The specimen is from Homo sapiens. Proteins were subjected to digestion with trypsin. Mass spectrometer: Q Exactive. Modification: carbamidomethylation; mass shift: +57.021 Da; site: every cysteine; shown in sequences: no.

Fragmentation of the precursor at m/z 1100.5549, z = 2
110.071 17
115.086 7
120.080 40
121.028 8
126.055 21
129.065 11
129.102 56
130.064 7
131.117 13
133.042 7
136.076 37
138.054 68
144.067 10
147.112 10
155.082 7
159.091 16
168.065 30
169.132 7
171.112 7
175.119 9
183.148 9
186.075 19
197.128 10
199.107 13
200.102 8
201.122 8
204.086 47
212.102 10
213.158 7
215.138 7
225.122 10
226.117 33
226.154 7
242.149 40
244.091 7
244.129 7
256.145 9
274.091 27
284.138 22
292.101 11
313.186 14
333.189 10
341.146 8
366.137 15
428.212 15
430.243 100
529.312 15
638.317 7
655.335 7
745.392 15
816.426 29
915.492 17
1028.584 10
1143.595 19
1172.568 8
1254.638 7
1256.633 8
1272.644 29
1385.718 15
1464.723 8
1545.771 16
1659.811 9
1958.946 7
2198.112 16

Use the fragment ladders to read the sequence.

Neutral mass 2199.095 Da (precursor m/z 1100.5549, 2+).

y-ion ladder, read starting at the C-terminus, from H2O plus a proton (19.018):
y1 147.112: +128.094 = K
y2 333.189: +186.077 = W
y3 430.243: +97.054 = P
y4 529.312: +99.069 = V
y6 745.392: +216.080 = a gap that may be D + T, or E + S (this step gives no order)
y7 816.426: +71.034 = A
y8 915.492: +99.066 = V
y9 1028.584: +113.092 = L/I
y10 1143.595: +115.011 = D
y11 1272.644: +129.049 = E
y12 1385.718: +113.074 = L/I
y14 1659.811: +274.093 = a gap that may be C(+57.02) + N (this step gives no order)
y(n) 1958.946: +299.135 = an unresolved gap
From the final y ion to the whole peptide (MH+): 241.16 = a gap that may be L/I + Q (this step gives no order)

We read the b series from the N-terminus, starting from a proton (1.007):
b2 242.149: +241.142 = a gap that may be L/I + Q (this step gives no order)
b3 313.186: +71.037 = A
b4 428.212: +115.026 = D
b6 655.335: +227.123 = a gap that may be A + R, or L/I + N, or Q + V (this step gives no order)

From b 428.212, y 1659.811 and the neutral mass: 113.09 = L/I
From b 655.335, y 1659.811 and the neutral mass: 114.04 = N
From b 655.335, y 1385.718 and the neutral mass: 160.06 = C(+57.02)

These steps get as far as [241.142 Da]ADLNCLEDLVA[216.080 Da]VPWK, leaving the gaps open. L is written for L/I.

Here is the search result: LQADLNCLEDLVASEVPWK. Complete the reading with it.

LQ accounts for the 241.142 gap (calc. 241.143).
SE accounts for the 216.080 gap (calc. 216.075).
Total: 2199.088 Da calculated, 2199.095 Da from the precursor.

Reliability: 99%
Ion assignments: 129.102 -> y1-H2O; 133.042 -> immonium C(cam); 147.112 -> y1; 159.091 -> immonium W; 225.122 -> b2-NH3; 242.149 -> b2; 313.186 -> b3; 333.189 -> y2; 428.212 -> b4; 430.243 -> y3; 529.312 -> y4; 638.317 -> b6-NH3; 655.335 -> b6; 745.392 -> y6; 816.426 -> y7; 915.492 -> y8; 1028.584 -> y9; 1143.595 -> y10; 1254.638 -> y11-H2O; 1272.644 -> y11; 1385.718 -> y12; 1545.771 -> y13; 1659.811 -> y14; 1958.946 -> y17